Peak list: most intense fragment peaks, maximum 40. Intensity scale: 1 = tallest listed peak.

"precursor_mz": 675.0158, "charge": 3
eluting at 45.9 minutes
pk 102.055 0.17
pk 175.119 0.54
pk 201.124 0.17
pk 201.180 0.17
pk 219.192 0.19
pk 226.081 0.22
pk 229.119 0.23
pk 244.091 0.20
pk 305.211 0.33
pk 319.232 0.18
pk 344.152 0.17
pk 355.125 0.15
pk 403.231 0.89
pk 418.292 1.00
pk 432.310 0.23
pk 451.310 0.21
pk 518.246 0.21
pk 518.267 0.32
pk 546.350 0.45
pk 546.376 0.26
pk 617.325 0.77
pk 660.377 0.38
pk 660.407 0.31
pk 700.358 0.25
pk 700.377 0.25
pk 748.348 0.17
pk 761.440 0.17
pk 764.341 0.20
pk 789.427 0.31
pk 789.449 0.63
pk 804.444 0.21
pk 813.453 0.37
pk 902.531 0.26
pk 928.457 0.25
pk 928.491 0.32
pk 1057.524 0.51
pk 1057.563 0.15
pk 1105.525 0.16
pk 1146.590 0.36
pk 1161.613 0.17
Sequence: (itraq8)-LQNEIEDLM(ox)VDVER, probability 99%
Modified residues: an iTRAQ 8-plex tag on the N-terminus and oxidation on M9
Chemical formula: C78[13C]7H143N22[15N]O31S
Mass error: +0.5 ppm
Matched intensity: 56%
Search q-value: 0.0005
Order not fixed by the main ion series: E6-D7, L8-M9, V12-E13
Assignments:
pk 102.055 0.17 = Imm-E
pk 175.119 0.54 = y1
pk 201.124 0.17 = int. DL-CO
pk 201.180 0.17 = ?
pk 219.192 0.19 = ?
pk 226.081 0.22 = ?
pk 229.119 0.23 = int. DL
pk 244.091 0.20 = ?
pk 305.211 0.33 = ?
pk 319.232 0.18 = ?
pk 344.152 0.17 = ?
pk 355.125 0.15 = ?
pk 403.231 0.89 = y3
pk 418.292 1.00 = b1
pk 432.310 0.23 = ?
pk 451.310 0.21 = ?
pk 518.246 0.21 = ?
pk 518.267 0.32 = y4
pk 546.350 0.45 = b2
pk 546.376 0.26 = ?
pk 617.325 0.77 = y5
pk 660.377 0.38 = ?
pk 660.407 0.31 = b3
pk 700.358 0.25 = ?
pk 700.377 0.25 = ?
pk 748.348 0.17 = ?
pk 761.440 0.17 = ?
pk 764.341 0.20 = ?
pk 789.427 0.31 = ?
pk 789.449 0.63 = b4
pk 804.444 0.21 = ?
pk 813.453 0.37 = y7-CH4SO
pk 902.531 0.26 = b5
pk 928.457 0.25 = ?
pk 928.491 0.32 = ?
pk 1057.524 0.51 = y9-CH4SO
pk 1057.563 0.15 = ?
pk 1105.525 0.16 = ?
pk 1146.590 0.36 = b7
pk 1161.613 0.17 = ?

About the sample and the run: This sample is of Felis catus origin. Recorded for this sample: time: 7 days post-infection. The digestion used trypsin. Spectra from TripleTOF 5600.